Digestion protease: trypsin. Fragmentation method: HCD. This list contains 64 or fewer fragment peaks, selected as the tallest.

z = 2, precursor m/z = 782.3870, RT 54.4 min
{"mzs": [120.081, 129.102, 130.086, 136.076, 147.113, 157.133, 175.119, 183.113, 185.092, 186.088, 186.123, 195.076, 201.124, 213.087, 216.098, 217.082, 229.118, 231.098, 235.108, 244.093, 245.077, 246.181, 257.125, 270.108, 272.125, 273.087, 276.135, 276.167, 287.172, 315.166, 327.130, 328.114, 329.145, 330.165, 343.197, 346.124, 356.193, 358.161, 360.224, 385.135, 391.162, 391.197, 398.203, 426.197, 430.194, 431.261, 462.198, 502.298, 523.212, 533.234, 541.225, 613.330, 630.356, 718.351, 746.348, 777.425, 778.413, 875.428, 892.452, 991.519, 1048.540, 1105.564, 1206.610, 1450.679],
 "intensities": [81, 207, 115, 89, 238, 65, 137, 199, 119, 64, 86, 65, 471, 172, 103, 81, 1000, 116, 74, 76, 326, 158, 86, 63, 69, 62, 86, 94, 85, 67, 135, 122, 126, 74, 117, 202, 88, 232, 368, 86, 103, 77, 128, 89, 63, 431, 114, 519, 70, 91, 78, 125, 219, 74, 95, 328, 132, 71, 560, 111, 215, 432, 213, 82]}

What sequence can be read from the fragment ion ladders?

The neutral mass is 1562.759 Da for the 2+ precursor at m/z 782.3870.

y ions in order from the C-terminus, measured from water plus a proton (19.018):
y1 147.113: +128.095 = K
y2 246.181: +99.068 = V
y3 360.224: +114.043 = N
y4 431.261: +71.037 = A
y5 502.298: +71.037 = A
y6 630.356: +128.058 = Q
y7 777.425: +147.069 = F
y8 892.452: +115.027 = D
y9 991.519: +99.067 = V
y10 1048.540: +57.021 = G
y11 1105.564: +57.024 = G
y12 1206.610: +101.046 = T
y14 1450.679: +244.069 = a gap that may be D + E, or M(+15.99) + P (this step gives no order)
Taking the last y ion from MH+ leaves 113.09 = L/I

b ions read from the N-terminal end; the starting point is a proton (1.007):
b2 229.118: +228.111 = a gap that may be D + L/I, or E + V, or M + P (this step gives no order)
b3 358.161: +129.043 = possibly E

Between the cleavages of b 229.118 and y 1450.679, by the precursor mass: 115.02 = D

Reading, N- to C-terminus: LD<gap 129.043>TGGVDFQAANVK (unresolved stretches are given as masses). L is written for L/I.

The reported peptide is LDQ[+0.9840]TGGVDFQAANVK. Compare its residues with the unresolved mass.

129.043 = Q[+0.9840] (calculated 129.043)
Whole peptide: calculated 1562.758 Da, measured 1562.759.

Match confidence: 99%
What each peak is:
229.118 → b2
892.452 → y8
502.298 → y5
201.124 → a2
1105.564 → y11
431.261 → y4
360.224 → y3
777.425 → y7
245.077 → int. DQ[+0.9840]
147.113 → y1
358.161 → b3
630.356 → y6
1048.540 → y10
1206.610 → y12
129.102 → y1-H2O
346.124 → int. DQ[+0.9840]T
213.087 → int. Q[+0.9840]T-H2O
246.181 → y2
329.145 → int. GGVD
613.330 → y6-NH3
328.114 → int. DQ[+0.9840]T-H2O
343.197 → y3-NH3
231.098 → int. Q[+0.9840]T
130.086 → y1-NH3
462.198 → int. DFQA
991.519 → y9
216.098 → int. TGG
391.162 → int. DFQ
356.193 → int. AANV
276.135 → int. FQ
257.125 → int. AAN
1450.679 → y14
217.082 → int. DQ[+0.9840]-CO
120.081 → imm(F)
330.165 → a3
875.428 → y8-NH3
272.125 → int. GVD
315.166 → int. TGGV
186.088 → int. AN